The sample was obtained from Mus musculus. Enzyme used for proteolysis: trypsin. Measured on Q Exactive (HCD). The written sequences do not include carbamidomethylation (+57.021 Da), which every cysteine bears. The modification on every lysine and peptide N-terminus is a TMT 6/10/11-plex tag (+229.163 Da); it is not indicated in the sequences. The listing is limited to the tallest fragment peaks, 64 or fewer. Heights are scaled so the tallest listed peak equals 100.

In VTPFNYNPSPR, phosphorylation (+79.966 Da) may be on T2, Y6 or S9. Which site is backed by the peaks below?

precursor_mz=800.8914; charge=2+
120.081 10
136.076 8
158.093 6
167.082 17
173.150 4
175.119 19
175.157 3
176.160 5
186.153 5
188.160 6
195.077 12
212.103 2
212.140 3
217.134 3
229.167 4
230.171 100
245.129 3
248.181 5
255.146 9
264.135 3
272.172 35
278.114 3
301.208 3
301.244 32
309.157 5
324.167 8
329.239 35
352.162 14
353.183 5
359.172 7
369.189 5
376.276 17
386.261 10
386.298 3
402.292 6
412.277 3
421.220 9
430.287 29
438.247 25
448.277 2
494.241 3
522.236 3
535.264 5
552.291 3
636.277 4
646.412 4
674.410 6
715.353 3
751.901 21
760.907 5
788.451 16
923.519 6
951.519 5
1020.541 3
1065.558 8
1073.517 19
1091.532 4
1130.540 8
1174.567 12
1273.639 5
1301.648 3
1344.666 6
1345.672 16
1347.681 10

b6 at 951.519 and b7 at 1065.558: consistent with S9, not with Y6. The modification must be on S9, not on T2, to fit b2 at 430.287, b5 at 788.451 and b7 at 1065.558. The site turns out to be S9: VTPFNYNPS[Phospho]PR.

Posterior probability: 0.99
Interpreted peaks: 120.081 [imm. F]; 136.076 [imm. Y]; 158.093 [y1-NH3]; 175.119 [y1]; 212.103 [internal-NP]; 217.134 [internal-PF-CO]; 230.171 [cleaved tag]; 245.129 [internal-PF]; 255.146 [y2-NH3]; 272.172 [y2]; 278.114 [internal-NY]; 301.244 [a1]; 329.239 [b1]; 359.172 [internal-PFN]; 402.292 [a2]; 412.277 [b2-H2O]; 430.287 [b2]; 438.247 [y4-H3PO4]; 522.236 [internal-PFNY]; 552.291 [y5-H3PO4]; 636.277 [internal-PFNYN]; 646.412 [a4]; 674.410 [b4]; 715.353 [y6-H3PO4]; 751.901 [parent-H3PO4++]; 788.451 [b5]; 923.519 [a6]; 951.519 [b6]; 1065.558 [b7]; 1073.517 [y9-H3PO4]; 1174.567 [y10-H3PO4]